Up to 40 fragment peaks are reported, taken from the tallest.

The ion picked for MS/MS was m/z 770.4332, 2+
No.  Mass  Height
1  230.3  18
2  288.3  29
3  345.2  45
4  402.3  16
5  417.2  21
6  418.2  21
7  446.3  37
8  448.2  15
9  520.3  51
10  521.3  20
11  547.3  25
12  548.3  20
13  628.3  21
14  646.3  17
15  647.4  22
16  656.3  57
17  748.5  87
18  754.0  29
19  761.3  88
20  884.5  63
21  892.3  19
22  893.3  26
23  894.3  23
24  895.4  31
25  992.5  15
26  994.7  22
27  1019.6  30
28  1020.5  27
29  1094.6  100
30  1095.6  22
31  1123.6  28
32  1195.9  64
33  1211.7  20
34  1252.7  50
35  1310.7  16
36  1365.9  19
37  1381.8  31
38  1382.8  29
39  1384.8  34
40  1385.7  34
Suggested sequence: [+229.1629]-DTPLPAAVEELR - confident, 99%
PTMs: a TMT 6/10/11-plex tag on the N-terminus | Formula: C65[13C]4H115N16[15N]O22 | Theoretical neutral mass: 1538.8507 Da | Precursor error: +0.7 ppm | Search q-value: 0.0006 | Protein match: Narbonolide/10-deoxymethynolide synthase PikA1 (PAPYR_8948, A0ABQ8U9J5) | Neutral mass: 1538.852 Da | Order not shown by the fragments: P3-L4, P5-A7
Peaks accounted for: 288.3 = y2, 417.2 = y3, 884.5 = y8, 1094.6 = y10, 1195.9 = y11, 345.2 = b1, 446.3 = b2, 656.3 = b4, 895.4 = b7, 994.7 = b8, 1123.6 = b9, 1252.7 = b10, 1365.9 = b11, 418.2 = a2, 628.3 = a4 or y5-NH3, 761.3 = parent-H2O²⁺, 1095.6 = y10 M+1

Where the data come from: Organism of origin: Paratrimastix pyriformis. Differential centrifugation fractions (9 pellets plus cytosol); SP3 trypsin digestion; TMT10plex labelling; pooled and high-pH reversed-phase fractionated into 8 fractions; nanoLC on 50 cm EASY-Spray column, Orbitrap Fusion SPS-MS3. Protease: trypsin. Precursors were fragmented using CID; instrument: Orbitrap Fusion. Low-resolution MS/MS; allow 0.5 m/z on fragment masses.